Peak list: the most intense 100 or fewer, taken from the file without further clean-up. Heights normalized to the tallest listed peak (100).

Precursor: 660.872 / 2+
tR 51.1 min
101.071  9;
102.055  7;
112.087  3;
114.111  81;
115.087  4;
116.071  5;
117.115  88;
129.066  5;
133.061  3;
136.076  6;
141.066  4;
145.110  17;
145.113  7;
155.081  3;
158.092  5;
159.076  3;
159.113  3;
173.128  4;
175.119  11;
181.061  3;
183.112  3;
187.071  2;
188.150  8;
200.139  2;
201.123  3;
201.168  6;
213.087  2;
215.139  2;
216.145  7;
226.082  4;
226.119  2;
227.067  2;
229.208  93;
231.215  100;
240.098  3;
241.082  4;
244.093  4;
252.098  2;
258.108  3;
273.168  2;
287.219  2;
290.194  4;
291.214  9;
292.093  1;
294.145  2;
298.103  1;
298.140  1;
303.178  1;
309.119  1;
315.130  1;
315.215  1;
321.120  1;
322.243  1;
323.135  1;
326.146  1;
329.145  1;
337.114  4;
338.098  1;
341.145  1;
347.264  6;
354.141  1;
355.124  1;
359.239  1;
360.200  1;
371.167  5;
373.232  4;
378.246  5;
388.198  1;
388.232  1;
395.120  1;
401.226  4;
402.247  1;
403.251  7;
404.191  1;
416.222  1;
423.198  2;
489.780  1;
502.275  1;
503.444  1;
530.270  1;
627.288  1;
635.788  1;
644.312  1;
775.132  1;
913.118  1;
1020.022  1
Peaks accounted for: 291.21 = y1 +K[+144.1021] | 378.25 = y2 +S | 216.15 = b1 +[+144.1021]-A | 273.17 = b2 +G | 401.23 = b3 +Q | 530.27 = b4 +E | 644.31 = b5 +N | 627.29 = b5-NH3 | 188.15 = a1 | 373.23 = a3 | 502.28 = a4 | 101.07 = immonium Q | 102.06 = immonium E | 145.11 = tag ion | 114.11 = reporter ion | 117.12 = reporter ion
Candidate sequences:
#1 [+144.1021]-AGQENISVSK[+144.1021] [90%]
Modified residues: an iTRAQ 4-plex tag on the N-terminus and an iTRAQ 4-plex tag on K10; Chemical formula: C50[13C]6H97N15[15N]2O19; Monoisotopic mass: 1319.7289 Da; Backbone bonds with an ion: 7 of 9; Source protein: Sodium/potassium-transporting ATPase subunit alpha-2 (Atp1a2, Q6PIE5); Species: Mus musculus; Observed mass: 1319.729 Da; Residues whose order the peaks leave open: I6-V8

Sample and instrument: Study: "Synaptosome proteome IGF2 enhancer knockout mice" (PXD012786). In terms of species, the sample is from Mus musculus. The sample: strain: 129S1 background; material: striatal synaptosomes; itraq channels: wild type and Igf2 enhancer knockout striatum pools. Proteins were digested with trypsin. Analysis was carried out on Q Exactive.